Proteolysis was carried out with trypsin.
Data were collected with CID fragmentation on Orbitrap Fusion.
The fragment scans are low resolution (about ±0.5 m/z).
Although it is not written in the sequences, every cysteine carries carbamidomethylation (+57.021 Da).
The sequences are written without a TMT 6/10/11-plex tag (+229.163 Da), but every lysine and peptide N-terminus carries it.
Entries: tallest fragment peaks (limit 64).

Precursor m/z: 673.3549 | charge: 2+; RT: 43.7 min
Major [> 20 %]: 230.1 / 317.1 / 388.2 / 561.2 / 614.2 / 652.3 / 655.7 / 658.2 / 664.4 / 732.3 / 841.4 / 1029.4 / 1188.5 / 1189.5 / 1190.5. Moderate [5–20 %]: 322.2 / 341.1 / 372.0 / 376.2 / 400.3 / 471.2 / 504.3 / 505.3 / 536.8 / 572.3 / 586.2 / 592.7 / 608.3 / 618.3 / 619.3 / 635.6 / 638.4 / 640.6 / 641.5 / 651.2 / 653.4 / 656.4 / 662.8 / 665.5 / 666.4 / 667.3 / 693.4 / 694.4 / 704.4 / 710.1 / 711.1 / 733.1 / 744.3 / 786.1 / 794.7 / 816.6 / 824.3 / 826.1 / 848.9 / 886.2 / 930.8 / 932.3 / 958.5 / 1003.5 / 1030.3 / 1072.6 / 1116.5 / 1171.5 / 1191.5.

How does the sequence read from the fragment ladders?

Converting the precursor at m/z 673.3549 (2+) to neutral mass gives 1344.695 Da.

y ions read from the C-terminal end; the starting point is water plus a proton (19.018):
y? 388.2: +369.2 = an unread stretch
y? 614.2: +226.0 = possibly E + P, or L/I + L/I
y? 932.3: +318.1 = an unread stretch
y? 1029.4: +97.1 = P
Last y -> MH+ (whole peptide): 316.3 = S with the terminal +229.16

Series: b; read from: N-terminus; start: a proton (1.007):
b1 317.1: +316.1 = S with the terminal +229.16
b3 561.2: +244.1 = possibly D + E, or F + P, or L/I + M, or M(+15.99) + P
b4 618.3: +57.1 = G
b5 732.3: +114.0 = N
b7 958.5: +226.2 = possibly E + P, or L/I + L/I
b8 1072.6: +114.1 = N
b9 1171.5: +98.9 = V
From the last b ion up to MH+ less water: 156.2 = R

From b 561.2, y 932.3 and the neutral mass: 146.8 = F

The steps fix SPFGN[226.2]NVR, where a mass stands for residues that they leave open.

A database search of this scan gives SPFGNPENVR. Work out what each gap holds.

PE weighs 226.095, for the gap of 226.2.
The whole peptide comes to 1344.699 Da, against 1344.695 measured.

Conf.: near certain
Peaks accounted for: [(388.2, "y3 +NVR"), (614.2, "y5 +PE"), (932.3, "y8 +FGN"), (1029.4, "y9 +P"), (317.1, "b1 +S"), (561.2, "b3 +PF"), (618.3, "b4 +G"), (732.3, "b5 +N"), (958.5, "b7 +PE"), (1072.6, "b8 +N"), (1171.5, "b9 +V"), (704.4, "a5"), (664.4, "parent-18(2+)"), (733.1, "b5 13C"), (1030.3, "y9 13C")]